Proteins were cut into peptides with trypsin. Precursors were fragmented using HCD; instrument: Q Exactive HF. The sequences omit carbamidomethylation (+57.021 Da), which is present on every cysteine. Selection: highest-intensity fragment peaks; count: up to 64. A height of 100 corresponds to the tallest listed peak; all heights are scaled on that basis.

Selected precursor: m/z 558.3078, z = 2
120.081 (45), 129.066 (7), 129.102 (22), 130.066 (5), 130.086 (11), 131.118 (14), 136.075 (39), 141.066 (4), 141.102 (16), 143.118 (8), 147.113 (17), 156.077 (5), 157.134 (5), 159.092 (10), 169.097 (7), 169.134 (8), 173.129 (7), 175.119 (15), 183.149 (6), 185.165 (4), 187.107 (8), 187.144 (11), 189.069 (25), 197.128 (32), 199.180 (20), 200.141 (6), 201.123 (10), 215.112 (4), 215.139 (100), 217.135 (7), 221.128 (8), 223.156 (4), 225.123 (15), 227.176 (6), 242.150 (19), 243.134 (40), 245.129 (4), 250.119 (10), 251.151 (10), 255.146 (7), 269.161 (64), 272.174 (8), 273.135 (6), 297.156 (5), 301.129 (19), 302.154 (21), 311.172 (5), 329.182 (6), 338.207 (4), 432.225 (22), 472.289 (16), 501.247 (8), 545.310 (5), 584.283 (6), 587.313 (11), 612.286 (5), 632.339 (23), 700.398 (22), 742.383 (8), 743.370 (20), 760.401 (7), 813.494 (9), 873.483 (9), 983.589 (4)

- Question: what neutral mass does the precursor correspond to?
  1114.601 Da; that is (m/z − 1.00728) times 2.

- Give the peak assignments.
  269.161 = y2 +HL | 432.225 = y3 +Y | 545.310 = y4 +I | 632.339 = y5 +S | 760.401 = y6 +Q | 873.483 = y7 +L | 243.134 = b2 +EL | 251.151 = y2-H2O | 742.383 = y6-H2O | 743.370 = y6-NH3 | 225.123 = b2-H2O | 338.207 = b3-H2O | 215.139 = a2 | 311.172 = int LQS-H2O | 329.182 = int LQS | 501.247 = int SIYH | 136.075 = imm Y

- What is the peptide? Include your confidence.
  ELLQSIYHL, 0.99

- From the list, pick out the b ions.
  b2.